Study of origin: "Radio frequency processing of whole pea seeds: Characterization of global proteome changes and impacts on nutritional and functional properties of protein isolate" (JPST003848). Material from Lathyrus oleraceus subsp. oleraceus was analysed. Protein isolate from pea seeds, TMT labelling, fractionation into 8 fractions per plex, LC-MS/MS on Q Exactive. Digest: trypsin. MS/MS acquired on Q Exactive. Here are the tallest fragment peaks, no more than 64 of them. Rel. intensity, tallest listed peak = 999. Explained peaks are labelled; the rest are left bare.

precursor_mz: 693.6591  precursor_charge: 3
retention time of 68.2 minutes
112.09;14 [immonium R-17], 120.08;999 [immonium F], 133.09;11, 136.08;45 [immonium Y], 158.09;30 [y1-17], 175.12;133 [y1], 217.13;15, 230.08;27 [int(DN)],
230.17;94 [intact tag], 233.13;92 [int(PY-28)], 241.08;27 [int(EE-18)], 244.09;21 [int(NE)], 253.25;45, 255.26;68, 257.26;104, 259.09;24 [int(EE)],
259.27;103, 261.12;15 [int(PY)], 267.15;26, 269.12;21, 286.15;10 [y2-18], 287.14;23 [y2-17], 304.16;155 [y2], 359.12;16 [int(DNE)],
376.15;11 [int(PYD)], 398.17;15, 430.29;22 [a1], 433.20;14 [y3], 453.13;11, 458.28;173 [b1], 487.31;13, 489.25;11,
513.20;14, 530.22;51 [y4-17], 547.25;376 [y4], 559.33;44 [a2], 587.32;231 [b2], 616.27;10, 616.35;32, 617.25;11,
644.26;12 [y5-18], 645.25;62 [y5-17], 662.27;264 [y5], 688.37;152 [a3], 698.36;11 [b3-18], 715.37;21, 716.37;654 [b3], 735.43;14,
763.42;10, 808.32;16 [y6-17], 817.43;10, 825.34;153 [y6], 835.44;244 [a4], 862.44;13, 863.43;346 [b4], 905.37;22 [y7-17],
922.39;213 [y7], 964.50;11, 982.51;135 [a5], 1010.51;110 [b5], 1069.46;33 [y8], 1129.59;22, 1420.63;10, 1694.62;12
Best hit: (+229.16)-K(+100.02)EEFFFPYDNEER
Chance of being right: 0.90
Competing matches: none found
Formula: C93[13C]4H132N19[15N]O31; Calculated monoisotopic mass: 2077.9472 Da; Backbone bonds with an ion: 12 of 12; Source protein: p54 protein (p54, O49927); Protein's organism: Pisum sativum; Observed mass: 2077.955 Da